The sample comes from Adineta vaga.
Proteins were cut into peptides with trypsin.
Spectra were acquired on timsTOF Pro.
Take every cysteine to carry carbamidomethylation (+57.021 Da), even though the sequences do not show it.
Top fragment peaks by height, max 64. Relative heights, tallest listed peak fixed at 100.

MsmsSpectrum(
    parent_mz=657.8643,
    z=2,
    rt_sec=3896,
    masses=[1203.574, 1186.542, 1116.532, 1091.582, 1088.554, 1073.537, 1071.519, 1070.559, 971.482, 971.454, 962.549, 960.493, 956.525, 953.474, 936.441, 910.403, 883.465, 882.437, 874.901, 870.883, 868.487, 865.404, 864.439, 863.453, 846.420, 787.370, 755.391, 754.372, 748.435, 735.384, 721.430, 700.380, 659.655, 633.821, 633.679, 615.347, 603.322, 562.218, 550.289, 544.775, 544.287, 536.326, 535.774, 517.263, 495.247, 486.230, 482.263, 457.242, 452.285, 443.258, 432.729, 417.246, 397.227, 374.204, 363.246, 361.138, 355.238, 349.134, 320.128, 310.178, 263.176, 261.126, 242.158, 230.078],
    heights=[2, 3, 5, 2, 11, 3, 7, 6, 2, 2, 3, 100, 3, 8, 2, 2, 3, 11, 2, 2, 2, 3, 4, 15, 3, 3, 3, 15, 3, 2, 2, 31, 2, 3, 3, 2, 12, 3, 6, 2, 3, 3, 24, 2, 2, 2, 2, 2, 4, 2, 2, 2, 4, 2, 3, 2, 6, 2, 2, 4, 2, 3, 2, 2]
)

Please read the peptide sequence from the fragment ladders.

Precursor (2+) at m/z 657.8643: neutral mass 1313.714 Da.

From the C-terminus, the y series, with water plus one proton (19.018) as its origin:
y? 417.246: +398.228 = a gap, left open
y? 603.322: +186.076 = W
y? 700.380: +97.058 = P
y? 863.453: +163.073 = Y
y? 960.493: +97.040 = P
y? 1088.554: +128.061 = Q
From: last y ion; to: whole peptide (MH+); difference: 226.17 = maybe L/I + L/I

b series, reading in from the N-terminus, initial value a proton (1.007):
b? 355.238: +354.231 = a gap, left open
b? 452.285: +97.047 = P
b? 615.347: +163.062 = Y

The steps fix (226.17 Da)QPYPW(398.228 Da), where a mass stands for residues that they leave open.

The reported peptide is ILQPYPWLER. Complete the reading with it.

226.17: IL, 226.168 by calculation
398.228: LER, 398.228 by calculation
Calculated mass 1313.713 Da; observed 1313.714 Da.

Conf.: firm, 99%
Peak identities: 417.246 = y3 | 603.322 = y4 | 700.380 = y5 | 863.453 = y6 | 960.493 = y7 | 1088.554 = y8 | 544.775 = y8 2+ | 355.238 = b3 | 452.285 = b4 | 615.347 = b5 | 846.420 = y6-NH3 | 1070.559 = y8-H2O | 1071.519 = y8-NH3 | 535.774 = y8-H2O 2+ | 261.126 = PY internal